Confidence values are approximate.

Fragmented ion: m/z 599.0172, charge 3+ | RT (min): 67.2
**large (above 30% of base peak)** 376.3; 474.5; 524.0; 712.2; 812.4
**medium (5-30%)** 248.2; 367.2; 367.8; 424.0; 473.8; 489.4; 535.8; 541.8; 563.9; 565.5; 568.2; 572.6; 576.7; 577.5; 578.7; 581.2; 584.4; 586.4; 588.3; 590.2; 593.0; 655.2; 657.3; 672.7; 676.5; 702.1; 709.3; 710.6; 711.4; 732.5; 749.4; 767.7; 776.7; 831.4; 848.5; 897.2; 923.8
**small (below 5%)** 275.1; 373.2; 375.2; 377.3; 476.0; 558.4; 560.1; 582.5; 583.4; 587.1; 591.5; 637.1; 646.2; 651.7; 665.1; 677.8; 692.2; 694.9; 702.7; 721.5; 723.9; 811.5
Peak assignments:
y1 376.3
y3^2 424.0
y4^2 474.5
y5^2 524.0
y7^2 655.2
y8^2 712.2
y9^2 776.7
y10^2 812.4
y10^3 541.8
b4 373.2
b7 749.4
b8 848.5
b11^2 710.6
y1 iso1 377.3
Putative peptide: TAAENDFVTLK[TMT6plex]K[TMT6plex]
Match confidence: very strong, 99%
Elemental formula: C75[13C]8H137N17[15N]2O24
Calculated mass: 1794.0293 Da
Share of listed intensity explained: 58%
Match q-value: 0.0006
Protein match: Keratin, type II cytoskeletal 2 epidermal (KRT2, P35908)
Position in protein: 276-287
Neutral mass: 1794.030 Da

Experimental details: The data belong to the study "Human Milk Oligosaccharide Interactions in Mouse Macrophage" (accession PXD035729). The origin of the sample is Mus musculus. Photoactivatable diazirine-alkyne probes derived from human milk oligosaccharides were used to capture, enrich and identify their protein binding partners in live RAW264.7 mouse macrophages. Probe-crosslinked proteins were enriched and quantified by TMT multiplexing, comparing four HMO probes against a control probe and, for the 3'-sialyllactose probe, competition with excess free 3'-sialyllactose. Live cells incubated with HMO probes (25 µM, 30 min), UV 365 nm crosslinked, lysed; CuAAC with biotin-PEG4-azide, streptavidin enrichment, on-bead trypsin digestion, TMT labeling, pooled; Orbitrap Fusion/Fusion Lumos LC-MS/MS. Conditions of this sample: strain: RAW 264.7; material: macrophage cells; extract: streptavidin enrichment of probe-crosslinked proteins. The proteins had been digested by trypsin. These are CID spectra. Low-resolution MS/MS; allow 0.5 m/z on fragment masses.